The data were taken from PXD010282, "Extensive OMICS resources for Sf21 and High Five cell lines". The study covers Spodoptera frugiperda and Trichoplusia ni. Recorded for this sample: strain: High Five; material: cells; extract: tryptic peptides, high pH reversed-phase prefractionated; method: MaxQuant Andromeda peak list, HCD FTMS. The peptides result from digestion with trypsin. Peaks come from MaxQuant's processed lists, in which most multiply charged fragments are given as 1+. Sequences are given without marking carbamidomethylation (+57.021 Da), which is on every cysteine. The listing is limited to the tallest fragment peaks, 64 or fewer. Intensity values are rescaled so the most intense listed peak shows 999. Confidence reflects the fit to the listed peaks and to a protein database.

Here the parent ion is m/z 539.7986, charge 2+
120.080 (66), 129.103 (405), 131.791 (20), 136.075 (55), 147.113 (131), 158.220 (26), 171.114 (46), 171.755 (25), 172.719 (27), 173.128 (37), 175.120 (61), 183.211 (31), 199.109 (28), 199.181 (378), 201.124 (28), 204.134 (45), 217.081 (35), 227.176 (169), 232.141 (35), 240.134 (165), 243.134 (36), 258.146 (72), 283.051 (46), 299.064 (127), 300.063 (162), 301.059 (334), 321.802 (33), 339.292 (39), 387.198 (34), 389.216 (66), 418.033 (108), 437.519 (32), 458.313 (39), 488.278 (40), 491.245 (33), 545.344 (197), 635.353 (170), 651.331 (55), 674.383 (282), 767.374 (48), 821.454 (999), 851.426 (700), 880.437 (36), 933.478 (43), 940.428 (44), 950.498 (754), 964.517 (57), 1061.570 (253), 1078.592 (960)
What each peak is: 120.080 imm F, 175.120 y(1)+, 232.141 y(2)+, 240.134 b(2)-H2O+, 258.146 b(2)+, 458.313 y(4)+, 545.344 y(5)+, 674.383 y(6)+, 821.454 y(7)+, 933.478 y(8)-NH3+, 950.498 y(8)+, 1078.592 precursor+
Rank 1: KEFESILGR
Conf.: near certain, 99%
Competing matches: none
Modified residues: none
Explained intensity: 48%
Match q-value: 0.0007
Neutral mass: 1077.583 Da
Order taken from the database: none